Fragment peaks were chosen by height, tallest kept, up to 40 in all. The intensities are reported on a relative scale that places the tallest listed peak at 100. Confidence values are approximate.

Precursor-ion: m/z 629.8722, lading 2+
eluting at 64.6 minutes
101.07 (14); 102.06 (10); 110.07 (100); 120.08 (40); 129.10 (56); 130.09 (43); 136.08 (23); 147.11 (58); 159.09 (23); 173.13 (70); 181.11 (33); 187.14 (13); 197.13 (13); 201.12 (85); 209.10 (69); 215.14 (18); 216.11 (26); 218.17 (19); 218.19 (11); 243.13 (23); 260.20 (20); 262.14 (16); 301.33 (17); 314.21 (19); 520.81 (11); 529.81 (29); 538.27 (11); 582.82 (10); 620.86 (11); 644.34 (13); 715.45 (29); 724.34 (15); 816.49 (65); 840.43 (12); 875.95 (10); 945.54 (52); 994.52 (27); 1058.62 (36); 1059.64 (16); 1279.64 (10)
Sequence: SLLETGELLRK (prob. 98%)
Molecular formula: C55H99N15O18
Monoisotopic mass: 1257.7293 Da
Share of listed intensity explained: 52%
Bond coverage: 5 of 10
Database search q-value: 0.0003
Protein: N-alpha-acetyltransferase 25, NatB auxiliary subunit (Naa25, Q8BWZ3)
Taxon: Mus musculus
Measured neutral mass: 1257.730 Da
Termini: one end was not made by the enzyme
Order not fixed by the main ion series: S1-L2, G6-R10
Interpreted peaks: 201.12 b2, 173.13 a2, 816.49 y7, 147.11 y1, 129.10 y1-H2O, 945.54 y8, 130.09 y1-NH3, 1058.62 y9, 715.45 y6, 529.81 y9++, 243.13 LE internal, 314.21 b3, 215.14 LE-CO internal, 520.81 y9-H2O++, 102.06 imm. E

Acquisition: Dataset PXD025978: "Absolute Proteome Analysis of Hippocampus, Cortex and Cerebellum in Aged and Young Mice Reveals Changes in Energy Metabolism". Species: Mus musculus. The sample: strain: C57BL/10J; extract: SDS lysate, MED FASP LysC and trypsin digest. Digestion was done with trypsin. Run on Q Exactive HF, fragmented with HCD.